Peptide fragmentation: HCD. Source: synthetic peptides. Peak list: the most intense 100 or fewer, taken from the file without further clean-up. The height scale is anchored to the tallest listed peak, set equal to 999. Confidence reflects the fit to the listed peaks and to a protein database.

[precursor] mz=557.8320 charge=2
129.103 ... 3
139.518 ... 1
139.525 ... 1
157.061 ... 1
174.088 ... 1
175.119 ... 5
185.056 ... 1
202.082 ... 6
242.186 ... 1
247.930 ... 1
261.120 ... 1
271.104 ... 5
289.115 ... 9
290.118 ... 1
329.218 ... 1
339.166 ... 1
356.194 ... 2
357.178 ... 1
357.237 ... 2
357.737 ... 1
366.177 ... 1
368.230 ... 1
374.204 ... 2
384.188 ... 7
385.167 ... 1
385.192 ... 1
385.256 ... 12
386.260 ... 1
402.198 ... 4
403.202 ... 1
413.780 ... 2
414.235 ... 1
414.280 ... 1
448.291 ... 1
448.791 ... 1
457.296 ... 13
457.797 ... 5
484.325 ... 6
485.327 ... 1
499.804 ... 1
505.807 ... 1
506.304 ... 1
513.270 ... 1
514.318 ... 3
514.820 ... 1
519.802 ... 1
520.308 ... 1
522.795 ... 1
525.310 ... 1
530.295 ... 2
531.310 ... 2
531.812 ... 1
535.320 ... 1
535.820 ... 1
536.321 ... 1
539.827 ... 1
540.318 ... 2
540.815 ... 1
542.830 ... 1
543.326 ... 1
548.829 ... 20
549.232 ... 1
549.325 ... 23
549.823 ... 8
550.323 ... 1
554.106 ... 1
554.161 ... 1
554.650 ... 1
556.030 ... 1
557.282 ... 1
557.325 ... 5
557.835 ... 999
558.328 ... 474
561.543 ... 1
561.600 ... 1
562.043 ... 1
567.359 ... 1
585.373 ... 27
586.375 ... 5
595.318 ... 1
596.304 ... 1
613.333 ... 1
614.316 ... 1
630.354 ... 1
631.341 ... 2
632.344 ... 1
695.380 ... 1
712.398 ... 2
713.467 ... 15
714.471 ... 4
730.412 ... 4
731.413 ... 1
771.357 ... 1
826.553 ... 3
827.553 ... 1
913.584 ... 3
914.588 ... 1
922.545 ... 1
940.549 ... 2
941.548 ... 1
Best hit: SNSLKTVPIR
Match confidence: confident
Mods: none
Explained intensity: 70%
Assigned peaks: 175.119: y1+ +R, 385.256: y3+ +PI, 484.325: y4+ +V, 585.373: y5+ +T, 713.467: y6+ +K, 357.237: y6++, 826.553: y7+ +L, 413.780: y7++, 913.584: y8+ +S, 457.296: y8++, 514.318: y9++ +N, 202.082: b2+ +SN, 289.115: b3+ +S, 402.198: b4+ +L, 530.295: b5+ +K, 631.341: b6+ +T, 730.412: b7+ +V, 414.235: b8++ +P, 940.549: b9+ +I, 368.230: y3-NH3+, 567.359: y5-H2O+, 448.291: y8-H2O++, 505.807: y9-NH3++, 185.056: b2-NH3+, 271.104: b3-H2O+, 384.188: b4-H2O+, 513.270: b5-NH3+, 613.333: b6-H2O+, 614.316: b6-NH3+, 712.398: b7-H2O+, 922.545: b9-H2O+, 174.088: a2+, 261.120: a3+, 374.204: a4+, 548.829: parent-H2O++, 549.325: parent-NH3++, 557.835: parent++, 242.186: int LK, 329.218: int SLK, 290.118: b3+ isotope, 357.737: y6++ isotope, 385.192: b4-H2O+ isotope, 386.260: y3+ isotope, 403.202: b4+ isotope, 414.280: y7++ isotope, 448.791: y8-H2O++ isotope, 457.797: y8++ isotope, 485.327: y4+ isotope, 506.304: y9-NH3++ isotope, 514.820: y9++ isotope, 549.823: parent-NH3++ isotope, 550.323: parent-NH3++ 2nd isotope, 586.375: y5+ isotope, 632.344: b6+ isotope, 714.471: y6+ isotope, 731.413: b7+ isotope, 827.553: y7+ isotope, 914.588: y8+ isotope, 941.548: b9+ isotope